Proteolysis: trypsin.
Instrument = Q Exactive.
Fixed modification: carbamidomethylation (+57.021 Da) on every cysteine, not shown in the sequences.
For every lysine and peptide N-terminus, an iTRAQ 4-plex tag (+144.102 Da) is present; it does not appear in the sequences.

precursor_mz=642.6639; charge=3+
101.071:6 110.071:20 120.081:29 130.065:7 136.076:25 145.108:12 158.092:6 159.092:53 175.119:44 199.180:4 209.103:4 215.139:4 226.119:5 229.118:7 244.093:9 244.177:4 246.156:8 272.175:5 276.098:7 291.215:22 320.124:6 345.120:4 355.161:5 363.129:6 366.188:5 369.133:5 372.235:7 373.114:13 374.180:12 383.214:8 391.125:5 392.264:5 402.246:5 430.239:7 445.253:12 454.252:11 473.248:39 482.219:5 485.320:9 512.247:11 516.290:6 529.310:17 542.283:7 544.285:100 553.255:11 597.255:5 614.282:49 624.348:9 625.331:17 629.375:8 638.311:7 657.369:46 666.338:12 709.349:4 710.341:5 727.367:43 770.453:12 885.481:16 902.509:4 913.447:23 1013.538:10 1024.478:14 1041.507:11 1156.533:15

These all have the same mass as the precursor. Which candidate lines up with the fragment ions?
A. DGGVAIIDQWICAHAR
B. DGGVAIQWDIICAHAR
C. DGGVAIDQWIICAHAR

Selected: A, DGGVAIIDQWICAHAR.

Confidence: 0.99
Assigned peaks: [(101.071, "imm Q"), (110.071, "imm H"), (145.108, "intact tag"), (158.092, "y1-NH3"), (159.092, "imm W"), (175.119, "y1"), (209.103, "internal AH"), (229.118, "internal ID"), (244.093, "internal DQ"), (246.156, "y2"), (366.188, "y3-NH3"), (369.133, "internal CAH"), (374.180, "b3"), (383.214, "y3"), (445.253, "a4"), (454.252, "y4"), (473.248, "b4"), (482.219, "internal ICAH"), (516.290, "a5"), (544.285, "b5"), (597.255, "y5-NH3"), (614.282, "y5"), (629.375, "a6"), (657.369, "b6"), (710.341, "y6-NH3"), (727.367, "y6"), (770.453, "b7"), (885.481, "b8"), (913.447, "y7"), (1013.538, "b9"), (1024.478, "y8-NH3"), (1041.507, "y8"), (1156.533, "y9")]